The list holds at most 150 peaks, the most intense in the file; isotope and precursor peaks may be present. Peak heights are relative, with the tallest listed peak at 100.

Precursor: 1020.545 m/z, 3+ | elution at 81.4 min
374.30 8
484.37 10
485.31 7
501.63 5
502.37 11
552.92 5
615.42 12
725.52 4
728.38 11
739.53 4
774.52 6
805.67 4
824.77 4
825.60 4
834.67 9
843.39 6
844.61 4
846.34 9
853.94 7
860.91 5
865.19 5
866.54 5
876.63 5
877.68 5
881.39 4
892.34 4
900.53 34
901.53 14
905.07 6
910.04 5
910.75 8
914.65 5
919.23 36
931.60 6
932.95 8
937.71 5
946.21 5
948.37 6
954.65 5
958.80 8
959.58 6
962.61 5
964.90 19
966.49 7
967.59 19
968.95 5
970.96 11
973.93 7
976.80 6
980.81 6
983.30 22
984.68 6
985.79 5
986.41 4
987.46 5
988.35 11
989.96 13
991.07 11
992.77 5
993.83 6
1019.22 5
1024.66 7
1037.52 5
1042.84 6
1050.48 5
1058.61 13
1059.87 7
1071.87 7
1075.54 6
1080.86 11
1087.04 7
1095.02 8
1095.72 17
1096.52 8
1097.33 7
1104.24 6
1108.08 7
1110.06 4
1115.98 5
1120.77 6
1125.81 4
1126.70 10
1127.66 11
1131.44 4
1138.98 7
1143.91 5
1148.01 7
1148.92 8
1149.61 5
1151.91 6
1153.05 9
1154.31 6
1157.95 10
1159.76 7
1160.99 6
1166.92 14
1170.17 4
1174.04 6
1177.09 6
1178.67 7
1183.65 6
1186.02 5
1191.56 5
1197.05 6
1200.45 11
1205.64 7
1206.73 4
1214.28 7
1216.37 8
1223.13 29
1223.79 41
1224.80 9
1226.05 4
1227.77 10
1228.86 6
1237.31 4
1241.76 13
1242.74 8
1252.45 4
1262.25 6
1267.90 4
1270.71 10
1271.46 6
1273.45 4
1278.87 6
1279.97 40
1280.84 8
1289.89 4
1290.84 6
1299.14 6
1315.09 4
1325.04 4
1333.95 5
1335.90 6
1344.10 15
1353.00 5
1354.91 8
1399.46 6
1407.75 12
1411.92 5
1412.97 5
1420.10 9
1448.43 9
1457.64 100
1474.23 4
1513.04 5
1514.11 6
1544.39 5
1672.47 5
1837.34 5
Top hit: AHVTLGC(cam)AADVQPVQTGLDLLD(cam)ILQQVK
Confidence: leaning
Peak annotations: 374.30 (y3 +QVK), 502.37 (y4 +Q), 615.42 (y5 +L), 728.38 (y6 +I), 900.53 (y7 +D(cam)), 1126.70 (y9 +LL), 1241.76 (y10 +D), 1354.91 (y11 +L), 1411.92 (y12 +G), 1513.04 (y13 +T), 919.23 (y16²⁺ +PVQ), 983.30 (y17²⁺ +Q), 739.53 (b7), 881.39 (b9 +AA), 1095.72 (b11 +DV), 967.59 (b19²⁺), 1080.86 (b21²⁺ +LL), 1166.92 (b22²⁺ +D(cam)), 1223.13 (b23²⁺ +I), 1279.97 (b24²⁺ +L), 1344.10 (b25²⁺ +Q), 1407.75 (b26²⁺ +Q), 1457.64 (b27²⁺ +V), 484.37 (y4-H2O), 1205.64 (b12-H2O), 1270.71 (b24-H2O²⁺), 1448.43 (b27-H2O²⁺), 901.53 (y7+i), 1096.52 (b11+i), 1206.73 (b12-H2O+i), 1242.74 (y10+i), 1412.97 (y12+i)

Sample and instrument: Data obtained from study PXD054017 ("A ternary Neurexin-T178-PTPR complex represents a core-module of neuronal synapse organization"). Organisms in this study: Mus musculus and Rattus norvegicus. Experimental condition: material: brain membrane fraction; treatment: affinity purification with anti-RTN4R; method: Orbitrap Elite, CID top10. Enzymatic digestion was performed using trypsin. Low-resolution MS/MS; allow 0.5 m/z on fragment masses.